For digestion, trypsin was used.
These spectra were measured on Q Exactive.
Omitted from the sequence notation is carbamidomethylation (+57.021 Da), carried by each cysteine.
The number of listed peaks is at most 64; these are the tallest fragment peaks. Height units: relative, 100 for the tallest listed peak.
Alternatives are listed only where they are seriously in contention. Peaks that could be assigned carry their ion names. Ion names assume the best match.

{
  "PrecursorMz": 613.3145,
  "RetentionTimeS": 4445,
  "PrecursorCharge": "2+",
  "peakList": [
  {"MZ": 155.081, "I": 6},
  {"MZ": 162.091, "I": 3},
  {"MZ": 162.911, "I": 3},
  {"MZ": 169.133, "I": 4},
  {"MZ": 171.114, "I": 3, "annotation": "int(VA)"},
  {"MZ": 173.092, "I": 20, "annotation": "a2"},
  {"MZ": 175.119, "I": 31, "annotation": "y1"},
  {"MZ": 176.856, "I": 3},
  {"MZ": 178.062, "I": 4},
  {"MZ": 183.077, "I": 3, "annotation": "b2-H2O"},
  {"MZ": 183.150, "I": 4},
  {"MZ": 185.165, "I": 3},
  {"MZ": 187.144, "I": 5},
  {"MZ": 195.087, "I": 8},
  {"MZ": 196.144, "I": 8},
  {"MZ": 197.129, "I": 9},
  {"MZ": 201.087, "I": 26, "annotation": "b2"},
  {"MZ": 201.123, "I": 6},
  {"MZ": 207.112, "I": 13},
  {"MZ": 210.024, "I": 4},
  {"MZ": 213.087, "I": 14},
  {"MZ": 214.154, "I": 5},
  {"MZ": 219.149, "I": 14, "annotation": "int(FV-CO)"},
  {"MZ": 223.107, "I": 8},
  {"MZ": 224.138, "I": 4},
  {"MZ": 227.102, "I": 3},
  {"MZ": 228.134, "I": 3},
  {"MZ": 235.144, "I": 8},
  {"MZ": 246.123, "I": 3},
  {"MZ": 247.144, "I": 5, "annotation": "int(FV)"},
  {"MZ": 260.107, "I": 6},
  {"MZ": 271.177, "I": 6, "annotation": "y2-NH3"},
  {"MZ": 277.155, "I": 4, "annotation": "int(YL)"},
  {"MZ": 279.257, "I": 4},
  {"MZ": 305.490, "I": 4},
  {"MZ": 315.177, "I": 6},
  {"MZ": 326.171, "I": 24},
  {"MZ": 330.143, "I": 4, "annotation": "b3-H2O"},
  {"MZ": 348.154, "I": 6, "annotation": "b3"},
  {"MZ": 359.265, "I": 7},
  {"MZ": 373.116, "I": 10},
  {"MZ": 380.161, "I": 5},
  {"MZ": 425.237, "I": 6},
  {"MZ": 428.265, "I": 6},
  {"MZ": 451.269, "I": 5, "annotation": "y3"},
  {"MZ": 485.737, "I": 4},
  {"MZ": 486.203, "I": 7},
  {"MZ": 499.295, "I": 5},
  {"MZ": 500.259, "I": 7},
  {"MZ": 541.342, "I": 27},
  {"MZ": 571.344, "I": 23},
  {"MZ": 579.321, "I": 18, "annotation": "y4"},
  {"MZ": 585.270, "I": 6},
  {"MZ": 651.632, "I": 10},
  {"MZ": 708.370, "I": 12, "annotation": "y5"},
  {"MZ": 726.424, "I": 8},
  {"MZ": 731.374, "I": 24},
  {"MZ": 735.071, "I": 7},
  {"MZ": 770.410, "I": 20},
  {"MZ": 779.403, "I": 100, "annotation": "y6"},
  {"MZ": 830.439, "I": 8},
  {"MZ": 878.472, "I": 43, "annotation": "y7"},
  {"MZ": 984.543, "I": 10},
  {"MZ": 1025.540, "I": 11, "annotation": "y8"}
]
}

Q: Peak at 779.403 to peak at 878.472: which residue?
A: The residue matching the gap of 99.069 is valine (V), residue mass 99.068.

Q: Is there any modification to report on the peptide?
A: No modification to report.

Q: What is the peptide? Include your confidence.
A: EAFVAEQYLR
Probability: 99%
Probably co-isolated: FSYVCPDLVK (2+, m/z 614.31): y3 359.265, y5 571.344, y6 731.374, y7 830.439